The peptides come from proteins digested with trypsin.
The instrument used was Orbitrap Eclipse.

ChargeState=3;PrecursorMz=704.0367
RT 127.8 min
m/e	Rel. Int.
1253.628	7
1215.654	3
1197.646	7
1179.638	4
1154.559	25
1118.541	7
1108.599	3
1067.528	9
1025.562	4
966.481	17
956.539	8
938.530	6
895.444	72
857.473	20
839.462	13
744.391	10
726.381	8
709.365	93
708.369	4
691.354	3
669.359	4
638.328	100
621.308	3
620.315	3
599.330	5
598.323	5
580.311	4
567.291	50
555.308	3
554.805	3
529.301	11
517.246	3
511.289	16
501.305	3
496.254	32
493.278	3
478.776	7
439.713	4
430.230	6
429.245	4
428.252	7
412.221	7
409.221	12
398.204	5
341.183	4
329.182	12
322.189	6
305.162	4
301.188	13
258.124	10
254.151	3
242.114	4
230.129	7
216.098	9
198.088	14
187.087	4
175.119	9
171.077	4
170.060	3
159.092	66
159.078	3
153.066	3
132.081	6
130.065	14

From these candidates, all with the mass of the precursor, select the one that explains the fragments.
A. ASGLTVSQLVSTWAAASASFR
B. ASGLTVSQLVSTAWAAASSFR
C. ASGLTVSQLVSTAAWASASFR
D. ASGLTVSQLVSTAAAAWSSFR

B, ASGLTVSQLVSTAWAAASSFR. b and y ions that find a matching peak: 18 for A, 21 for B, 19 for C and 18 for D.

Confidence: 0.99
Ions assigned: 175.119: y1, 322.189: y2, 409.221: y3, 496.254: y4, 567.291: y5, 638.328: y6, 709.365: y7, 895.444: y8, 966.481: y9, 1067.528: y10, 1154.559: y11, 1253.628: y12, 159.078: b2, 216.098: b3, 329.182: b4, 430.230: b5, 529.301: b6, 744.391: b8, 857.473: b9, 956.539: b10, 1215.654: b13, 305.162: y2-17, 620.315: y6-18, 621.308: y6-17, 691.354: y7-18, 439.713: y8-17(2+), 198.088: b3-18, 412.221: b5-18, 511.289: b6-18, 598.323: b7-18, 726.381: b8-18, 839.462: b9-18, 938.530: b10-18, 1025.562: b11-18, 1197.646: b13-18, 301.188: a4, 501.305: a6, 230.129: internal-AW-28, 258.124: internal-AW, 428.252: internal-VSQL, 159.092: Imm-W